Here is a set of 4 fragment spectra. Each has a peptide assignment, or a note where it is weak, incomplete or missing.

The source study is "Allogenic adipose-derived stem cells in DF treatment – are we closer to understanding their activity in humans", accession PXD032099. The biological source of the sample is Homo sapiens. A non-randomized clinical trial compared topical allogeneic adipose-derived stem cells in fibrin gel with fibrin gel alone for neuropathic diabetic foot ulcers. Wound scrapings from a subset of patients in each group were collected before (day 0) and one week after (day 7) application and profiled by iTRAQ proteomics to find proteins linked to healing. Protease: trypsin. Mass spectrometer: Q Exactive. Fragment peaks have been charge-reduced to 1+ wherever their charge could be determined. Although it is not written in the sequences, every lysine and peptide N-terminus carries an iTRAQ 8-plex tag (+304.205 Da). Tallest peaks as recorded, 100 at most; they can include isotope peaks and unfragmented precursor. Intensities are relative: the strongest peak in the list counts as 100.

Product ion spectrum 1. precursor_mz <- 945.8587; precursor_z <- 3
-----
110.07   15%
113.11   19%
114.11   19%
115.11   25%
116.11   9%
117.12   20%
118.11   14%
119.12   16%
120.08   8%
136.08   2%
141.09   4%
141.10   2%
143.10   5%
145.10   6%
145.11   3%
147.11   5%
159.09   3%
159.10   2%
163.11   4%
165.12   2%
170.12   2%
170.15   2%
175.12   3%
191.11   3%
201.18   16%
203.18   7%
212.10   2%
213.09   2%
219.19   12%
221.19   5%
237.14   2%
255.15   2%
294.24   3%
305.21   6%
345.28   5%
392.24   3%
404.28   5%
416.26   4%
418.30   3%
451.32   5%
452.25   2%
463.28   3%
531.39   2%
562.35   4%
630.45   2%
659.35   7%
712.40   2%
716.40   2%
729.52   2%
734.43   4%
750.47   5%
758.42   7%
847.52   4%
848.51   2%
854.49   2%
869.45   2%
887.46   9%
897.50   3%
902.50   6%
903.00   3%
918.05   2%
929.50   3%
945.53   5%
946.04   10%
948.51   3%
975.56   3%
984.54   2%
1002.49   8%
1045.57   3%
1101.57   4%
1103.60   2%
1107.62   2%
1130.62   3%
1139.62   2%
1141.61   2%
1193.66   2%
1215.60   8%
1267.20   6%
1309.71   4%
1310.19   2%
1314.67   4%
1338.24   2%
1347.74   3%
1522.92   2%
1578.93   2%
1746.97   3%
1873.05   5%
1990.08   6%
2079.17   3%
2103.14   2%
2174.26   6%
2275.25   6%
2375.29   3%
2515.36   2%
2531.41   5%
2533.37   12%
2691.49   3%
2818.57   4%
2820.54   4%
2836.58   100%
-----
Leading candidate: SASLKNVDAAVSPRGAAAQAGER at M+1, outside chance
Annotation:
113.11: tag reporter
114.11: tag reporter
115.11: tag reporter
116.11: tag reporter
117.12: tag reporter
118.11: tag reporter
119.12: tag reporter
175.12: y1
305.21: tag ion
392.24: b1
463.28: b2
945.53: precursor^3
1193.66: b19-NH3^2
2531.41: b21

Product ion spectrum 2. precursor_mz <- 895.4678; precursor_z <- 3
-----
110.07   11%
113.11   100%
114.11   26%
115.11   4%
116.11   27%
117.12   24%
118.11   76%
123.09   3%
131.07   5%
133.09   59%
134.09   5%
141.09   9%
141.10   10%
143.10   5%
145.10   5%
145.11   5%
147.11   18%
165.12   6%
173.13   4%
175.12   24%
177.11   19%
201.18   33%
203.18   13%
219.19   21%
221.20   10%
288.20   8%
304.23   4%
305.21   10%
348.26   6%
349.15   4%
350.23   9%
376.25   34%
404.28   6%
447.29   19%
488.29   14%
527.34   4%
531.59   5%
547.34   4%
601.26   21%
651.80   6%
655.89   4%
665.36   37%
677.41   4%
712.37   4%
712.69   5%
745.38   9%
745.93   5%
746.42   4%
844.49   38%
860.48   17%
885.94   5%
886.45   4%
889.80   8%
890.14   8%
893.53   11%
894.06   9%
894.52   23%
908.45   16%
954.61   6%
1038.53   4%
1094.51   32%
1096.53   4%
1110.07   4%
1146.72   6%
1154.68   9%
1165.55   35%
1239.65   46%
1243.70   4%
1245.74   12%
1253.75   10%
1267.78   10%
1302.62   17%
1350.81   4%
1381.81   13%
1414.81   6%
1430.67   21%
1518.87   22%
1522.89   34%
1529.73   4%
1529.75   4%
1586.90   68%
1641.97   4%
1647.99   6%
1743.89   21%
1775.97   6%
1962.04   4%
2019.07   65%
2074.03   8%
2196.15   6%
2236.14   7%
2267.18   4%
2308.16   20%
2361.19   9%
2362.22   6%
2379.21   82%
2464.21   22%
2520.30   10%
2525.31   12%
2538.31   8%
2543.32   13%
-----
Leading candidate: unassigned

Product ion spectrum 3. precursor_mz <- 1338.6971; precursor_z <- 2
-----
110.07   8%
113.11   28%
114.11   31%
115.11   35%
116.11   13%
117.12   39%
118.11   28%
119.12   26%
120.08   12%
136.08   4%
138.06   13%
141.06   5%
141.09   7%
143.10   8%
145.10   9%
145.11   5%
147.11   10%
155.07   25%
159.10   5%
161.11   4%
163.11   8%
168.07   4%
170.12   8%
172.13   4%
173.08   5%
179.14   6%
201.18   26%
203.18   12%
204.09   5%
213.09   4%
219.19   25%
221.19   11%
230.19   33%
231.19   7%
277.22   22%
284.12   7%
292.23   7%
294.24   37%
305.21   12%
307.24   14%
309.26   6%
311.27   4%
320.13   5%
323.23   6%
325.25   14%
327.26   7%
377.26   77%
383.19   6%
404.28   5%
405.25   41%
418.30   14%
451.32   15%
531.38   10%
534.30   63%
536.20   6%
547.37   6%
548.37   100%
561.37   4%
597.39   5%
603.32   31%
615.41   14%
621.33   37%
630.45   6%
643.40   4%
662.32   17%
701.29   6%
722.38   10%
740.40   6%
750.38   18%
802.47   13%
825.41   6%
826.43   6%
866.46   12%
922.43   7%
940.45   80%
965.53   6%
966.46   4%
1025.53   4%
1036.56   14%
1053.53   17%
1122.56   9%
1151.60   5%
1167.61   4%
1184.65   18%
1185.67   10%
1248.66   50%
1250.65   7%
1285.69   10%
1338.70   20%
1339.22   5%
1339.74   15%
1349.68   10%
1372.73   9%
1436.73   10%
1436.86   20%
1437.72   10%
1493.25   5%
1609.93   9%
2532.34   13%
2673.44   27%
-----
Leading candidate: no confident match

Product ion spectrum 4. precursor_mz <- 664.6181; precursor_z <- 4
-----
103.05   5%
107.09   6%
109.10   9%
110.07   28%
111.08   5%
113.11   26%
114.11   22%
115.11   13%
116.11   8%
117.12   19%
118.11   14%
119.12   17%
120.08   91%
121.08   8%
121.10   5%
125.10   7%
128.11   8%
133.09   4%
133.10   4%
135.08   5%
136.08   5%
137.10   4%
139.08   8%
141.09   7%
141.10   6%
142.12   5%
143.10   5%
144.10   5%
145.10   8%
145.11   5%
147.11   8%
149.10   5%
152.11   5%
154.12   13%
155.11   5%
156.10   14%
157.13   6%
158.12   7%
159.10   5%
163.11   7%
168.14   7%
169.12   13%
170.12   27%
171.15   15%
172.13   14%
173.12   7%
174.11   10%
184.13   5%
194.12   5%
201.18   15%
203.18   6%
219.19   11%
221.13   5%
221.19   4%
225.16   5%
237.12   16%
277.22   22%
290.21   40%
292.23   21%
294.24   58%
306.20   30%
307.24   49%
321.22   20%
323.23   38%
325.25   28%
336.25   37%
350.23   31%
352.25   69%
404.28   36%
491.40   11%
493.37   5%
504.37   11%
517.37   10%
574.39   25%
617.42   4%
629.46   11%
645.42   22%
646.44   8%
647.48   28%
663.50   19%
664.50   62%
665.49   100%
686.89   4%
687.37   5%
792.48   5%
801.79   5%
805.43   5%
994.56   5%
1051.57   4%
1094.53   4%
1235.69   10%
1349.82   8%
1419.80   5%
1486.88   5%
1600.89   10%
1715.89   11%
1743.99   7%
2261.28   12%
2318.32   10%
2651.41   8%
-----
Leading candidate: ASMAAVLTWALALLSAFSATQAR at M+1, outside chance; or FKNFANVPADTM[+15.9949]LRHLR at M+1, outside chance
Annotation (top candidate):
113.11: tag reporter
114.11: tag reporter
115.11: tag reporter
116.11: tag reporter
117.12: tag reporter
118.11: tag reporter
119.12: tag reporter
121.10: tag reporter
1051.57: y10
1235.69: b9
1419.80: b11